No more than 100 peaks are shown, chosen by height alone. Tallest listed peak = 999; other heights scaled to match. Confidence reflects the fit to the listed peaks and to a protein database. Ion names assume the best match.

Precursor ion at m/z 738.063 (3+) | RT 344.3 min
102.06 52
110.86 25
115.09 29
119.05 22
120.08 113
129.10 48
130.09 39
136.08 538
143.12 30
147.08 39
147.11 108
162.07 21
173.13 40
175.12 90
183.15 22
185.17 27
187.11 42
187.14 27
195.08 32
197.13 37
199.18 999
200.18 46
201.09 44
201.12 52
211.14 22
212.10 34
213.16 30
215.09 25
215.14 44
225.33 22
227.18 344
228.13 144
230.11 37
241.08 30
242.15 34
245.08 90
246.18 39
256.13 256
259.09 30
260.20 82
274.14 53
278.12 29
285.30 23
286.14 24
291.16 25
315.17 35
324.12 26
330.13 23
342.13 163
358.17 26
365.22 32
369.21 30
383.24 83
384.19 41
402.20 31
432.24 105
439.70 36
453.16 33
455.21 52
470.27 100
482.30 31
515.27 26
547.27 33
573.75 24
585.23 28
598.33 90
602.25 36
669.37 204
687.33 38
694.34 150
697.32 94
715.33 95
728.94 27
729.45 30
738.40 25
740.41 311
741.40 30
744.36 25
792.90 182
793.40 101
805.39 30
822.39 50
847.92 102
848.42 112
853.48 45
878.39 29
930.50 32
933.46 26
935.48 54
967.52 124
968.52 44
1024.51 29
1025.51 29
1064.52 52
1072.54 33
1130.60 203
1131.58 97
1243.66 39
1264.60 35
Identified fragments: 102.06 imm E, 129.10 y1-H2O, 130.09 y1-NH3, 136.08 imm Y, 147.11 y1, 173.13 int(IS-CO), 187.11 int(SV), 199.18 a2, 200.18 a2 13C, 201.12 int(IS), 227.18 b2, 228.13 int(VQ), 245.08 int(DE), 246.18 y2, 256.13 int(SSV-H2O), 274.14 int(SSV), 315.17 int(SVQ), 324.12 int(PDE-H2O), 342.13 int(PDE), 358.17 int(AAQS), 383.24 y3, 402.20 int(SSVQ), 455.21 int(PDEI), 470.27 y4, 482.30 b5-H2O, 598.33 y5, 669.37 y6, 740.41 y7, 744.36 y13++, 792.90 y14++, 793.40 y14++ 13C, 847.92 y15-H2O++, 848.42 y15-H2O++ 13C, 853.48 y8, 967.52 y9, 968.52 y9 13C, 1024.51 b19-H2O++, 1130.60 y10, 1243.66 y11
Proposed sequence: IISSVQPDEIYNLAAQSHVK
Posterior probability: 90%
PTMs: none | Molecular formula: C98H158N26O32 | Calculated mass: 2211.1535 Da | Intensity explained: 67% | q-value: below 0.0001 | Stretches of unproven order: S3-Q6, D8-E9

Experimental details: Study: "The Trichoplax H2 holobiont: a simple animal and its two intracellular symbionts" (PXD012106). The origin of the sample is Trichoplax sp. H2. Sample details: material: whole animals. The peptides come from proteins digested with trypsin. The instrument in this experiment was Q Exactive; ions were fragmented by HCD.